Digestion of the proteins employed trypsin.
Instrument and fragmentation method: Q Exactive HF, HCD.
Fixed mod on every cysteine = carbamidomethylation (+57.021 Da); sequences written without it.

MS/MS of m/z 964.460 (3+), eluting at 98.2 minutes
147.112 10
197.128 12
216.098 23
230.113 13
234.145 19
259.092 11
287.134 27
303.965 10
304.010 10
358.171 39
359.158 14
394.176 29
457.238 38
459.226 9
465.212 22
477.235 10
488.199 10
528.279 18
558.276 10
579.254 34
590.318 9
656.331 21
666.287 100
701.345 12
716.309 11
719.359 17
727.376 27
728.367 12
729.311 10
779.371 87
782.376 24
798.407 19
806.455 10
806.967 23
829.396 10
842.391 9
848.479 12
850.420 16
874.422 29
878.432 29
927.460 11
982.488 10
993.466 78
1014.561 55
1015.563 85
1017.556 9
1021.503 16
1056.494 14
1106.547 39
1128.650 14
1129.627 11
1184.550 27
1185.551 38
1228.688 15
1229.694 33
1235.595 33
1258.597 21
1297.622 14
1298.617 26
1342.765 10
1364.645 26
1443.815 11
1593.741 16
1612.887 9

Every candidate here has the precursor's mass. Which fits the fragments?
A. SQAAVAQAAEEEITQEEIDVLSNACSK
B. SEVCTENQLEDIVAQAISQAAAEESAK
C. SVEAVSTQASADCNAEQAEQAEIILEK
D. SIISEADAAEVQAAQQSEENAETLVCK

Chosen: A (SQAAVAQAAEEEITQEEIDVLSNACSK). Matched ions (b and y): 25 for A, 1 for B, 1 for C and 1 for D.

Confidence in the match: 0.99
Labelled peaks: 147.112 [y1+], 216.098 [b2+], 230.113 [internal-TQ], 234.145 [y2+], 259.092 [internal-EE], 287.134 [b3+], 358.171 [b4+], 359.158 [internal-TQE], 394.176 [y3+], 457.238 [b5+], 465.212 [y4+], 488.199 [internal-TQEE], 528.279 [b6+], 579.254 [y5+], 656.331 [b7+], 666.287 [y6+], 727.376 [b8+], 779.371 [y7+], 798.407 [b9+], 878.432 [y8+], 927.460 [b10+], 993.466 [y9+], 1056.494 [b11+], 1106.547 [y10+], 1185.551 [b12+], 1235.595 [y11+], 1258.597 [y23-H2O++], 1298.617 [b13+], 1364.645 [y12+], 1593.741 [y14+]